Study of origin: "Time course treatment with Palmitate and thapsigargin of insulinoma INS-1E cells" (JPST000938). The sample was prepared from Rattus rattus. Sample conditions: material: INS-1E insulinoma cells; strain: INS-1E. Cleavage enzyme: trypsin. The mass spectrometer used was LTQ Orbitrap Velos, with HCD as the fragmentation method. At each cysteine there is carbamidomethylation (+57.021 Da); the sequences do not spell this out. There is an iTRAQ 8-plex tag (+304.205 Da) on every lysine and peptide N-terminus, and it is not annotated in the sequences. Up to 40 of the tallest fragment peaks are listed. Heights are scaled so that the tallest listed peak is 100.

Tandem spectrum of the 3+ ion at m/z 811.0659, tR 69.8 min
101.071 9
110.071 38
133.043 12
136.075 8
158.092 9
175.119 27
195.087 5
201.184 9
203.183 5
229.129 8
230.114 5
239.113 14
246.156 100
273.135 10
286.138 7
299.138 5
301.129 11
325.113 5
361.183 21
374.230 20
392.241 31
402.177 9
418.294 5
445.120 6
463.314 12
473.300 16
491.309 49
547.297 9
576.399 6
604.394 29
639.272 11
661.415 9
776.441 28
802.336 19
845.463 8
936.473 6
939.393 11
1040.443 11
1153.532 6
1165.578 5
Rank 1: SVIGDCTQLLTHYYDDAR
Conf.: near certain, 99%
PTMs: only the fixed ones | Molecular formula: C98[13C]7H163N28[15N]O35S | Monoisotopic mass: 2430.1792 Da | Mass error: -1.4 ppm | Backbone bonds with an ion: 15 of 17 | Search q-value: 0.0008 | Precursor neutral mass: 2430.176 Da | Order not fixed by the main ion series: T7-Q8, Y14-D15
Peak labels:
Q immonium: 101.071
H immonium: 110.071
C(cam) immonium: 133.043
Y immonium: 136.075
y1-NH3: 158.092
y1: 175.119
y2-NH3: 229.129
internal TQ: 230.114
internal TH: 239.113
y2: 246.156
internal HY-CO: 273.135
internal IGD: 286.138
internal HY: 301.129
y3: 361.183
b1: 392.241
internal THY: 402.177
a2: 463.314
b2-H2O: 473.300
b2: 491.309
a3: 576.399
b3: 604.394
y5: 639.272
b4: 661.415
b5: 776.441
y6: 802.336
b6: 936.473
y7: 939.393
y8: 1040.443
y9: 1153.532
b8: 1165.578